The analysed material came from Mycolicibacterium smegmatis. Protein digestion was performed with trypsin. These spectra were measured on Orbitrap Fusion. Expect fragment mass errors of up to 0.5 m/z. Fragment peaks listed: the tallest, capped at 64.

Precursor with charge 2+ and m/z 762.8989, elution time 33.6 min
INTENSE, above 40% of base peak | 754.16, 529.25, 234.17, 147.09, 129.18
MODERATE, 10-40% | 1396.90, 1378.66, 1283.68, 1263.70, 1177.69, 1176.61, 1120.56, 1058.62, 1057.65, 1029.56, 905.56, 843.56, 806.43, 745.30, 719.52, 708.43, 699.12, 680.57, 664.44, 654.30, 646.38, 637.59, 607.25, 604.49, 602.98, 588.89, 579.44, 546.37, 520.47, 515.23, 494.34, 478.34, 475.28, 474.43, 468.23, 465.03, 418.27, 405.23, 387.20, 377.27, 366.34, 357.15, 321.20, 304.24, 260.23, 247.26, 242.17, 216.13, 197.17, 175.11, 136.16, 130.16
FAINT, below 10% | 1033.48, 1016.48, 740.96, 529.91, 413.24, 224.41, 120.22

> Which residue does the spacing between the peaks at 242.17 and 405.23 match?
Delta = 163.06; match: tyrosine (Y) (residue mass 163.06).

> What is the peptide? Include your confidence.
KLYSQVSDADSALK
Confidence: 99%

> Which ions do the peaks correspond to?
| m/z | ion |
|---|---|
| 129.18 | y1-H2O |
| 136.16 | Y immonium |
| 147.09 | y1 |
| 242.17 | b2 |
| 260.23 | y2 |
| 377.27 | a3 |
| 387.20 | b3-H2O |
| 405.23 | b3 |
| 418.27 | y4 |
| 475.28 | b4-NH3 |
| 699.12 | y13++ |
| 719.52 | b6 or y7 |
| 754.16 | precursor-H2O++ |
| 806.43 | y8 |
| 905.56 | y9 |
| 1016.48 | y10-NH3 |
| 1033.48 | y10 |
| 1120.56 | y11 |
| 1176.61 | b11-H2O |
| 1177.69 | b11-H2O isotope |
| 1283.68 | y12 |
| 1378.66 | b13 |